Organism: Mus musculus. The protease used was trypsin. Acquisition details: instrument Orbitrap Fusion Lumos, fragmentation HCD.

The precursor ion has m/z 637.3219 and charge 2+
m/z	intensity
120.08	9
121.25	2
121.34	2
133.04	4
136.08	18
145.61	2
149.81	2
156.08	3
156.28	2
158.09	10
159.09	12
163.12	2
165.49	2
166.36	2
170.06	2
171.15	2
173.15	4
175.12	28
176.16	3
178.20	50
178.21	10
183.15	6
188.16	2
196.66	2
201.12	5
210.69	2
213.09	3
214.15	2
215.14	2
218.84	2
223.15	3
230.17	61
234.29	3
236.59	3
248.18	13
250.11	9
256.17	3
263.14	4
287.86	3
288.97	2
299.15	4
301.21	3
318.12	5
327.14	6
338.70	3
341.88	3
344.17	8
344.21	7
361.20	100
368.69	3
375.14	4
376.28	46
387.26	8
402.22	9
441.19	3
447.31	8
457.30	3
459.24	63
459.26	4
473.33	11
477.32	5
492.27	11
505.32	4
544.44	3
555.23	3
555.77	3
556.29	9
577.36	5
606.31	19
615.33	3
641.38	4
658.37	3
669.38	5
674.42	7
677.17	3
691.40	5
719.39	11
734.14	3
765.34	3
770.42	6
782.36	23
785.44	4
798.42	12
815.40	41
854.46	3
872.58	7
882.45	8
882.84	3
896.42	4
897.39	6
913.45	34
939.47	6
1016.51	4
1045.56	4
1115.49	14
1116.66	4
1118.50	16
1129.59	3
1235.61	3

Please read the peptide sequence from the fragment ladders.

Charge 2+ and m/z 637.3219 put the neutral mass of the precursor at 1272.629 Da.

The y ions, taken from the C-terminus, build up from water plus a proton (19.018):
y1 175.12: +156.10 = R
y2 361.20: +186.08 = W
y(n) 815.40: +454.20 = a gap, left open
Gap between the last y ion and the whole peptide (MH+): 458.24 = tentatively D + N, after taking off the terminal +229.16, order unknown

b fragments, read from the N-terminus, starting with one proton (1.007):
b1 344.21: +343.20 = N with the terminal +229.16
b2 459.24: +115.03 = D
b3 556.29: +97.05 = P
b4 669.38: +113.09 = L/I
b5 798.42: +129.04 = E
b6 913.45: +115.03 = D
The last b ion falls 342.18 short of MH+ minus water, which corresponds to tentatively R + W, order unknown

The peptide [+229.1629]-NDPIEDWR is the match, with a theoretical mass of 1272.630 Da. Note that the steps do not separate L from I.

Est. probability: 0.99
Peak annotations: y1+ (175.12) | y2+ (361.20) | y6+ (815.40) | b1+ (344.21) | b2+ (459.24) | b3+ (556.29) | b4+ (669.38) | b5+ (798.42) | b6+ (913.45) | y1-NH3+ (158.09) | y2-NH3+ (344.17) | b6-NH3+ (896.42) | a4+ (641.38) | a5+ (770.42) | imm(W) (159.09) | whole tag (230.17)